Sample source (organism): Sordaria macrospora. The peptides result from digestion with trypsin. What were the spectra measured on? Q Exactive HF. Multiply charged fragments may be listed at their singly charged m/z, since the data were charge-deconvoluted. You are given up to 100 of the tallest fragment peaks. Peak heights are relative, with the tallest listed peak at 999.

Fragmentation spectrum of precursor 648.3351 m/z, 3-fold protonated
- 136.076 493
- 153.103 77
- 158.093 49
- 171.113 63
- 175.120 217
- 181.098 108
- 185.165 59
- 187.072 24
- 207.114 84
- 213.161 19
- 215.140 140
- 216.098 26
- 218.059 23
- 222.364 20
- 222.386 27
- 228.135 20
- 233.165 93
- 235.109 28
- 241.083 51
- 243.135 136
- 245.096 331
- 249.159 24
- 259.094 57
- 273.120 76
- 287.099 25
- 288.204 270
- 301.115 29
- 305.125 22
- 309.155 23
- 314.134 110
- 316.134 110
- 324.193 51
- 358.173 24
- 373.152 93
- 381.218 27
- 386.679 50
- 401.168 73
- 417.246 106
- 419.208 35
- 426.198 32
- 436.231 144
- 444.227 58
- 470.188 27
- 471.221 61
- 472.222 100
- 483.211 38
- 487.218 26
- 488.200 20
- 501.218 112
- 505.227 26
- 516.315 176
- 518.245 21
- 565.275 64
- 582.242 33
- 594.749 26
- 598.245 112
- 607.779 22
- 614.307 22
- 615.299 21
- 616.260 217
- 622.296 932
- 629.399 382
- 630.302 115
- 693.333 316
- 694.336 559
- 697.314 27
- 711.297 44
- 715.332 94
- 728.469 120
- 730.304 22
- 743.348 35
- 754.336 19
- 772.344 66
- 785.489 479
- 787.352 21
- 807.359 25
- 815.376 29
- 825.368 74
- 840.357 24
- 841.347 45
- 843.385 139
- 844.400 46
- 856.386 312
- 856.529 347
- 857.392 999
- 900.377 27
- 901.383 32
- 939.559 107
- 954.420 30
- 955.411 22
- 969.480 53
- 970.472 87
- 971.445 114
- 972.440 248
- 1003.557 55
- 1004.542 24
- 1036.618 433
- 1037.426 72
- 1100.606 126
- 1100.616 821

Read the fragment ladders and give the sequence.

The 3+ precursor ion, m/z 648.3351, has neutral mass 1941.983 Da.

y series, reading in from the C-terminus, initial value water plus a proton (19.018):
y1 175.120: +156.102 = R
y2 288.204: +113.084 = L/I
y3 417.246: +129.042 = E
y4 516.315: +99.069 = V
y5 629.399: +113.084 = L/I
y6 728.469: +99.070 = V
y7 785.489: +57.020 = G
y8 856.529: +71.040 = A
y9 1003.557: +147.028 = M(+15.99)
y10 1100.616: +97.059 = P
From the last y ion to the intact peptide (MH+): 842.37 = a gap of unknown composition

Series: b; read from: N-terminus; start: a proton (1.007):
b? 314.134: +313.127 = a gap of unknown composition
b? 401.168: +87.034 = S
b? 488.200: +87.032 = S
b? 616.260: +128.060 = Q
b? 715.332: +99.072 = V
b? 772.344: +57.012 = G
b? 843.385: +71.041 = A

These singly charged ions give only part of the sequence: <313.127>SSQVGAPM(+15.99)AGVLVELR. L is written for L/I.

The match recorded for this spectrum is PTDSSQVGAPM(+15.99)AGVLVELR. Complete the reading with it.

The gap of 313.127 is PTD, calculated 313.127.
Its calculated mass is 1941.983 Da, and the precursor gives 1941.983.

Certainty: 99%
Peak annotations: y1-NH3 (158.093), a2 (171.113), y1 (175.120), b2-H2O (181.098), int VGA (228.135), y2 (288.204), b3 (314.134), int APM(+15.99) (316.134), int GAPM(+15.99) (373.152), b4 (401.168), y3 (417.246), b5-H2O (470.188), int PM(+15.99)AGV (472.222), b5 (488.200), y4 (516.315), b6-H2O (598.245), b6 (616.260), y5 (629.399), b7-H2O (697.314), b7 (715.332), y6 (728.469), b8-H2O (754.336), b8 (772.344), y7 (785.489), b9-H2O (825.368), b9 (843.385), y8 (856.529), y9-CH4SO (939.559), y9 (1003.557), y10-CH4SO (1036.618), y10 (1100.616)